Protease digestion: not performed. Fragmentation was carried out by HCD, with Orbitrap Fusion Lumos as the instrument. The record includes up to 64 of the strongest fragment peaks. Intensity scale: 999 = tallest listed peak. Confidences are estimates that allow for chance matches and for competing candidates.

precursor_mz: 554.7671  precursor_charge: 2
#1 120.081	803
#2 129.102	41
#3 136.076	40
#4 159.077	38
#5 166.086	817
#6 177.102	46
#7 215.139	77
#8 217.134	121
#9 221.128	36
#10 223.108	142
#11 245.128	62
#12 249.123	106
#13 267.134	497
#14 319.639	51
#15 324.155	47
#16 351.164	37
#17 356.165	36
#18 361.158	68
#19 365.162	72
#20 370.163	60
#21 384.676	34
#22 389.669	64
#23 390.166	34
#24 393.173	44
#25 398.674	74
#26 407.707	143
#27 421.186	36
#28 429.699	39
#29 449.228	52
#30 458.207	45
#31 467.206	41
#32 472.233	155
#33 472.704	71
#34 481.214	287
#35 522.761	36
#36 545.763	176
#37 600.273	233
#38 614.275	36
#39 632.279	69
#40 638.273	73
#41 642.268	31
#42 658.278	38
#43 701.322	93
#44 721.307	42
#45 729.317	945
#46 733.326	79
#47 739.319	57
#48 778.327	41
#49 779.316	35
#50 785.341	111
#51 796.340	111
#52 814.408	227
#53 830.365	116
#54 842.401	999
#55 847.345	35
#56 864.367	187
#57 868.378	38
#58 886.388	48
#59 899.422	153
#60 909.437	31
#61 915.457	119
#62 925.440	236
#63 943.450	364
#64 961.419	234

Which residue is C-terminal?
Phenylalanine, F.

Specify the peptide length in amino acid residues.
Number of residues: 9.

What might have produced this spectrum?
{"AQREDELTF": "99%"}

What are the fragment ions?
{"b7": 842.401, "b6": 729.317, "y1": 166.086, "immonium F": 120.081, "y2": 267.134, "b8": 943.450, "b8-H2O": 925.440, "b5": 600.273, "a7": 814.408, "prec-H2O^2+": 545.763, "b8^2+": 472.233, "a8": 915.457, "y2-H2O": 249.123, "a6": 701.322, "int. LT": 215.139, "b6^2+": 365.162, "y7": 909.437}

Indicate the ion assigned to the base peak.
The peak at m/z 842.401 belongs to b7, i.e. the first 7 residues (AQREDEL), charge 1+.

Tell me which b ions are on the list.
b5, b6, b7 and b8.

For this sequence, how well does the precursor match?
Calculation gives m/z 554.7671, hence an error of 0.0 ppm.

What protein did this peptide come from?
1-phosphatidylinositol 4,5-bisphosphate phosphodiesterase gamma-1 (PLCG1, P19174), residues 804 to 812.